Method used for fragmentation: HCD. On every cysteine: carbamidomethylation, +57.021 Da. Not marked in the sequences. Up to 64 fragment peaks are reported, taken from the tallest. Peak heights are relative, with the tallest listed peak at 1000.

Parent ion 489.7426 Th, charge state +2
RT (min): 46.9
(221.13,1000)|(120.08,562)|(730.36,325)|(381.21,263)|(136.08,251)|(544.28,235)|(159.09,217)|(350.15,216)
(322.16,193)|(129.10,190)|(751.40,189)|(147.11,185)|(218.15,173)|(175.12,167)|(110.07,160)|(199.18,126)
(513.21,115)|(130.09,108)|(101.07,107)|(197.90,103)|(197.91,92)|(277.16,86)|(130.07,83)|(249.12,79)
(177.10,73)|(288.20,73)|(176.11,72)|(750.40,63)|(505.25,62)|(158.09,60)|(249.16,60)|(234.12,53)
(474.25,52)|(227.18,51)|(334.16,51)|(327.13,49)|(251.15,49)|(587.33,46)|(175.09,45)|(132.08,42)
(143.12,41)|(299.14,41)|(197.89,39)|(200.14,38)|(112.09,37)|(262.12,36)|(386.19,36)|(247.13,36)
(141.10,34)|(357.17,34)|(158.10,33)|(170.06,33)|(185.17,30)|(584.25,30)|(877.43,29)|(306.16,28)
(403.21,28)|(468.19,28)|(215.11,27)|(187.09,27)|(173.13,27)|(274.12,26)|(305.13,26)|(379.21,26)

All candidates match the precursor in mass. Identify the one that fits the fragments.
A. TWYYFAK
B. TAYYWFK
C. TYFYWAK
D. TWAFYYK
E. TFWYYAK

(E)
Compare the matched b and y ions: 3 for A, 2 for B, 3 for C, 2 for D and 7 for E.

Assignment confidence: 99%
Peak assignments: 120.08 imm. F; 129.10 y1-H2O; 130.09 y1-NH3; 136.08 imm. Y; 147.11 y1; 159.09 imm. W; 200.14 y2-H2O; 218.15 y2; 221.13 a2; 249.12 b2; 299.14 internal YY-CO; 306.16 internal FW-CO; 322.16 internal WY-CO; 327.13 internal YY; 334.16 internal FW; 350.15 internal WY; 357.17 y5-NH3 2+; 381.21 y3; 513.21 internal WYY; 544.28 y4; 584.25 internal WYYA; 730.36 y5; 877.43 y6